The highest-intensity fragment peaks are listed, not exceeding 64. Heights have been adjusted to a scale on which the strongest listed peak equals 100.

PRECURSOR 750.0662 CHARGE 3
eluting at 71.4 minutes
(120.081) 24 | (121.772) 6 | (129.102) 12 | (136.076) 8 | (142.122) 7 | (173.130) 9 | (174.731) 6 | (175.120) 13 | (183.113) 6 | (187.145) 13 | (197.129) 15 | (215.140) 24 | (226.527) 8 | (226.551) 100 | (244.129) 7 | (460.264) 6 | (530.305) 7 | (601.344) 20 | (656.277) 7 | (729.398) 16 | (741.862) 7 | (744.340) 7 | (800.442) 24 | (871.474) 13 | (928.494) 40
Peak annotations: {"y1 +R": 175.120, "y4 +QNL": 530.305, "y5 +A": 601.344, "y6 +Q": 729.398, "y7 +A": 800.442, "y8 +A": 871.474, "y9 +G": 928.494, "b2 +DK": 244.129, "internal-TI-CO": 187.145, "internal-TI-H2O": 197.129, "internal-TI": 215.140, "immonium F": 120.081}
Ranked matches: {"DKTIVFLGFGNQGAAQAQNLR": "90%"}
Modified residues: none
Calculated mass: 2247.1760 Da
Error: +0.3 ppm
Share of listed intensity explained: 54%
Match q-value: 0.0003

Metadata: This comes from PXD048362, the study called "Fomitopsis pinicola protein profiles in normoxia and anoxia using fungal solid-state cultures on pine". Species: Fomitopsis pinicola. Protease for the digest: trypsin. Note that the instrument was Orbitrap Exploris 480.